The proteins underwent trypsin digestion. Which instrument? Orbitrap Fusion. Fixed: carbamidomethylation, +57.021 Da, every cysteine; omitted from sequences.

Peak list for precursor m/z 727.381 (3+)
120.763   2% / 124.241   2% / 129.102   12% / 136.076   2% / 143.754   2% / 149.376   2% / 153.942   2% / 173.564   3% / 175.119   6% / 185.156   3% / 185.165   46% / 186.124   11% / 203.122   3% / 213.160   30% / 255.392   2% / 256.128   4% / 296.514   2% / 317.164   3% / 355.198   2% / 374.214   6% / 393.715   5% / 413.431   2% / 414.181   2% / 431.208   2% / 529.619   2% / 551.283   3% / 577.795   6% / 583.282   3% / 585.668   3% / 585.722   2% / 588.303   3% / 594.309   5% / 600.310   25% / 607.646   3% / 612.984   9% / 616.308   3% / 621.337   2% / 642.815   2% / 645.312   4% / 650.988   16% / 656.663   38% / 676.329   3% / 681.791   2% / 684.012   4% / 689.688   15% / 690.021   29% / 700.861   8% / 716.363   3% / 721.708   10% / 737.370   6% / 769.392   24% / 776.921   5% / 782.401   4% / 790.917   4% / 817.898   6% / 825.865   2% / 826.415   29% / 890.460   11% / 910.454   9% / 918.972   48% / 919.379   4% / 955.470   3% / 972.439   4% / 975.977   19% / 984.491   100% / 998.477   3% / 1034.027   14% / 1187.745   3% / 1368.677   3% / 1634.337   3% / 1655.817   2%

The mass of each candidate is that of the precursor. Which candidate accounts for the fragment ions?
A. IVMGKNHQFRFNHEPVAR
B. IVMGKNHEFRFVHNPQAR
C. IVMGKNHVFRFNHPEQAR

Option C. The b and y ion matches total 9 for A, 10 for B and 15 for C.

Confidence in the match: 0.99
Peak identities: y1 at 175.119 | a2 at 185.165 | internal GK at 186.124 | b2 at 213.160 | internal MGK at 317.164 | y3 at 374.214 | internal MGKN at 431.208 | y9++ at 577.795 | y5-NH3 at 583.282 | y5 at 600.310 | y15+++ at 612.984 | y10-NH3++ at 642.815 | y16+++ at 656.663 | y17+++ at 689.688 | y17+++ isotope at 690.021 | y11++ at 700.861 | p-NH3+++ at 721.708 | y6 at 737.370 | y12++ at 769.392 | b13-NH3++ at 782.401 | b13++ at 790.917 | y13-NH3++ at 817.898 | y13++ at 826.415 | y14++ at 890.460 | y15-NH3++ at 910.454 | y15++ at 918.972 | y16-NH3++ at 975.977 | y16++ at 984.491 | y8 at 998.477 | y17++ at 1034.027